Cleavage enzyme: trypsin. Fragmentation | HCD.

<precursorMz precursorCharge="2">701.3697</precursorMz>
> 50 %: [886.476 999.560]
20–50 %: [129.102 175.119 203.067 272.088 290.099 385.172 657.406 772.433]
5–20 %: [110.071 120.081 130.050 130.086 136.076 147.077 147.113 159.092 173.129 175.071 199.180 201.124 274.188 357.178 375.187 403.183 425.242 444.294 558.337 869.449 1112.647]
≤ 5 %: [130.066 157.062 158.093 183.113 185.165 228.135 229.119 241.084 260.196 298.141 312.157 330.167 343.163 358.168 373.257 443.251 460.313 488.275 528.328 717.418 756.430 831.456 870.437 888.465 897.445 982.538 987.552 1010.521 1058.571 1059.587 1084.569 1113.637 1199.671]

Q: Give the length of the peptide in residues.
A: The peptide is 13 residues long.

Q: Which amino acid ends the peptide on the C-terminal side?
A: Arginine, R.

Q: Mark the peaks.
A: y1 +R at 175.119, y2 +V at 274.188, y3 +V at 373.257, y4 +A at 444.294, y5 +N at 558.337, y6 +V at 657.406, y7 +D at 772.433, y8 +N at 886.476, y9 +I at 999.560, y10 +L at 1112.647, y11 +S at 1199.671, b2 +SD at 203.067, b3 +S at 290.099, b4 +L at 403.183, y1-NH3 at 158.093, y8-NH3 at 869.449, y9-NH3 at 982.538, b3-H2O at 272.088, b4-H2O at 385.172, a2 at 175.071, a4 at 375.187, internal-SL-CO at 173.129, internal-SL-H2O at 183.113, internal-SL at 201.124, internal-IN at 228.135, internal-IND at 343.163

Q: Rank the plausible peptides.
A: {"SDSLINDVNAVVR": "very strong"}

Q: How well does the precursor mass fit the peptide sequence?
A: The expected m/z is 701.3703, making the error -0.8 ppm.

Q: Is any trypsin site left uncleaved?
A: No.